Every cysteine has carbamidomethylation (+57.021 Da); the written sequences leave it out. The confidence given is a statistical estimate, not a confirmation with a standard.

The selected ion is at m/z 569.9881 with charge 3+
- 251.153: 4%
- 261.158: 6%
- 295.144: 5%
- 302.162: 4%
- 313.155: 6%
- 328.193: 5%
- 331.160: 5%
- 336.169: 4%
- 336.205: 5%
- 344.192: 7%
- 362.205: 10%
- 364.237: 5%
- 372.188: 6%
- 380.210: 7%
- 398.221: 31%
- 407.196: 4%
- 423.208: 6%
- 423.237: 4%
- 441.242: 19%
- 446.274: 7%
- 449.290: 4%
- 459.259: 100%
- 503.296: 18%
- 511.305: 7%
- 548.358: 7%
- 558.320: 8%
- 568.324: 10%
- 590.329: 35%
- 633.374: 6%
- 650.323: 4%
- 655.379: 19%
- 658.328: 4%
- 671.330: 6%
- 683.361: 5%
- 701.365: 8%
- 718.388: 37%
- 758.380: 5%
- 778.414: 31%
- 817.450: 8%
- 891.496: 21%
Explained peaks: 336.21 -> b3, 372.19 -> internal VQSG, 446.27 -> y4, 449.29 -> b4, 503.30 -> y5, 548.36 -> b5, 590.33 -> y6, 701.37 -> y7-NH3, 718.39 -> y7, 778.41 -> b7, 817.45 -> y8, 891.50 -> b8
Putative peptide: HVVIVDDLVQSGGTLR
Probability: 0.99
Next best: none found
Calculated mass: 1706.9315 Da
Bond coverage: 9 of 15
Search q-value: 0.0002
Neutral mass: 1706.942 Da

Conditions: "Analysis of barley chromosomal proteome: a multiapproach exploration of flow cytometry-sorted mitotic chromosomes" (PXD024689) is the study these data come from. The origin of the sample is Hordeum vulgare. Formaldehyde-fixed flow-sorted chromosomes were decrosslinked by heat, DNA digested by nuclease, proteins digested with trypsin in-gel or in-solution, peptides fractionated by SCX or reversed-phase microgradient, then nanoLC-MS/MS on a maXis UHR-Q-TOF, top-5 data-dependent CID. Conditions of this sample: strain: Morex. Digestion of the proteins employed trypsin. What were the spectra measured on? maXis.